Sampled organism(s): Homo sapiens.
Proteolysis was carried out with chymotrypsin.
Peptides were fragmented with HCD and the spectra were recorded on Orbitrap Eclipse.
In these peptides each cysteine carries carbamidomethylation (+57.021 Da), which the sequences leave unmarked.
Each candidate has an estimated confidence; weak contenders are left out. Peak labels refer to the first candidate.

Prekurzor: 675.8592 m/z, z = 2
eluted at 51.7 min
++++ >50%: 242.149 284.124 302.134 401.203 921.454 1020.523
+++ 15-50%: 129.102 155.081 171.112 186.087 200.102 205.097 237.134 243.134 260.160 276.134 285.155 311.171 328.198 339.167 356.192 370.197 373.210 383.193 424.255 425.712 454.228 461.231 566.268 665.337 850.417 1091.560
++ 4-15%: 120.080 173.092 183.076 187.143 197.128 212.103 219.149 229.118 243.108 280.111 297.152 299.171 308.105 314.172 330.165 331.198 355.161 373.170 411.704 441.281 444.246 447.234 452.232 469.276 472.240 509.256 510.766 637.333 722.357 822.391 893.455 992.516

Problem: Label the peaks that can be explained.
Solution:
260.160: y(2)+
331.198: y(3)+
237.134: b(2)+
566.268: b(7)+
665.337: b(8)+
722.357: b(9)+
850.417: b(10)+
425.712: b(10)++
921.454: b(11)+
461.231: b(11)++
1020.523: b(12)+
510.766: b(12)++
1091.560: b(13)+
242.149: y(2)-H2O+
243.134: y(2)-NH3+
314.172: y(3)-NH3+
893.455: a(11)+
186.087: AGG internal
243.108: AGGG internal
285.155: VGQ internal
299.171: QAV internal
356.192: VGQA internal

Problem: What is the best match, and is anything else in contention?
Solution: VHSAGGGVGQAVAQL - 0.99